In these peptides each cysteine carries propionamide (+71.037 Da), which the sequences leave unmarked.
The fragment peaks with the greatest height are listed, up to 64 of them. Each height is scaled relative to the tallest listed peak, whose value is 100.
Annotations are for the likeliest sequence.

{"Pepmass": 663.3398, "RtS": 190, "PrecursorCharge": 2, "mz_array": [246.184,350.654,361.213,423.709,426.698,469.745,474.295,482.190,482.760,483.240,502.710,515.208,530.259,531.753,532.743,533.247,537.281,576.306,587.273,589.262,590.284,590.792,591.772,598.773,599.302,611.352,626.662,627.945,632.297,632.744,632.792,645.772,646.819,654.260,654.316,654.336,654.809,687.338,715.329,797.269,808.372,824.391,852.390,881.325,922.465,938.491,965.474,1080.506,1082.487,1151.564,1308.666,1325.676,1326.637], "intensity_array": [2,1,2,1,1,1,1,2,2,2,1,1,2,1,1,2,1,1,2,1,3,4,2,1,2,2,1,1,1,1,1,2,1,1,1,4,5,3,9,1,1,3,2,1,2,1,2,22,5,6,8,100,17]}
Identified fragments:
246.184	y(2)
361.213	y(3)
426.698	b(7)++
474.295	y(4)
483.240	b(8)++
530.259	b(4)
531.753	b(9)-H2O++
587.273	b(5)
590.284	b(10)++
611.352	y(5)
654.336	prec-H2O++
687.338	a(6)
715.329	b(6)
824.391	a(7)
852.390	b(7)
965.474	b(8)
1080.506	b(9)
1151.564	y(10)-H2O
1325.676	prec
Ranked matches:
  RQNMGQHLDVK: 99%
Modified residues: none
Chemical formula: C54H92N20O17S
Calculated monoisotopic mass: 1324.6670 Da
Precursor error: -1.5 ppm
Bonds covered: 7 of 10
Source protein: Plasma membrane calcium-transporting ATPase 4 (ATP2B4, P23634)
Protein positions: 1122-1132
Observed mass: 1324.665 Da
Order not fixed by the main ion series: R1-M4

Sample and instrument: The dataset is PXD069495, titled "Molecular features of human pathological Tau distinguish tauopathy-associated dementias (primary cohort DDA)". Taxonomy: Homo sapiens. Peptides were generated by digestion with trypsin. Instrument: timsTOF Pro.